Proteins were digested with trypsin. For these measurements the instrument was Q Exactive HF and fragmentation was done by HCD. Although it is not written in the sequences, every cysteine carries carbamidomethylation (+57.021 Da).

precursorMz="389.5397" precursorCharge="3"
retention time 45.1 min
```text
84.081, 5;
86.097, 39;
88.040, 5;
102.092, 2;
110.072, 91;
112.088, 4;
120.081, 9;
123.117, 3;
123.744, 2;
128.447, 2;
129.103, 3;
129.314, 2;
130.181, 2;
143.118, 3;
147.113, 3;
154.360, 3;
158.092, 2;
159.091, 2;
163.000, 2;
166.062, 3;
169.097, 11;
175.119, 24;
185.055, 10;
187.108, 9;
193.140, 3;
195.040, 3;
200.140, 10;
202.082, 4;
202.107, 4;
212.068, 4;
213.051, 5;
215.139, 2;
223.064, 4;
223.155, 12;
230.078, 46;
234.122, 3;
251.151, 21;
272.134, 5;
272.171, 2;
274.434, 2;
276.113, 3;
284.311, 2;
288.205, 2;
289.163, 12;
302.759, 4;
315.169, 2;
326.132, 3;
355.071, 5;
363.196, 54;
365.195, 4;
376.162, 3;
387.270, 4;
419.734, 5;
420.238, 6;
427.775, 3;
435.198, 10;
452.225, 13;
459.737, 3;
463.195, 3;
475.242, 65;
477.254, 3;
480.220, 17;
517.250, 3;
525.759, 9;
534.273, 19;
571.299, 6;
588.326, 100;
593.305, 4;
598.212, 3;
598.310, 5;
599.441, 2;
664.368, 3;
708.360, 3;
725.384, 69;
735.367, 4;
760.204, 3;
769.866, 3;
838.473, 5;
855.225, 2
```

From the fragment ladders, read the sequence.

A neutral mass of 1165.597 Da follows from the precursor at m/z 389.5397 with charge 3+.

y ladder, read from the C-terminal end, beginning with water plus a proton (19.018):
y1 175.119: +156.101 = R
y2 289.163: +114.044 = N
y3 475.242: +186.079 = W
y4 588.326: +113.084 = L/I
y5 725.384: +137.058 = H
y6 838.473: +113.089 = L/I
The last y ion falls 328.13 short of MH+, which corresponds to a gap, not read here

The steps fix [328.13]LHLWNR, where a mass stands for residues that they leave open. Mass does not tell L from I, so L stands for either.

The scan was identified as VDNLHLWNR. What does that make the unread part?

328.13: VDN, 328.138 by calculation
Its calculated mass is 1165.599 Da, and the precursor gives 1165.597.

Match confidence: 99%
Peak assignments:
m/z 86.097: imm. L/I
m/z 88.040: imm. D
m/z 110.072: imm. H
m/z 112.088: imm. R-NH3
m/z 158.092: y1-NH3
m/z 159.091: imm. W
m/z 175.119: y1
m/z 187.108: a2
m/z 202.082: internal DN-CO
m/z 223.155: internal LH-CO
m/z 230.078: internal DN
m/z 251.151: internal LH
m/z 272.134: y2-NH3
m/z 289.163: y2
m/z 363.196: y5(2+)
m/z 365.195: internal NLH
m/z 419.734: y6(2+)
m/z 475.242: y3
m/z 480.220: internal DNLH
m/z 525.759: y8-NH3(2+)
m/z 534.273: y8(2+)
m/z 571.299: y4-NH3
m/z 588.326: y4
m/z 708.360: y5-NH3
m/z 725.384: y5
m/z 838.473: y6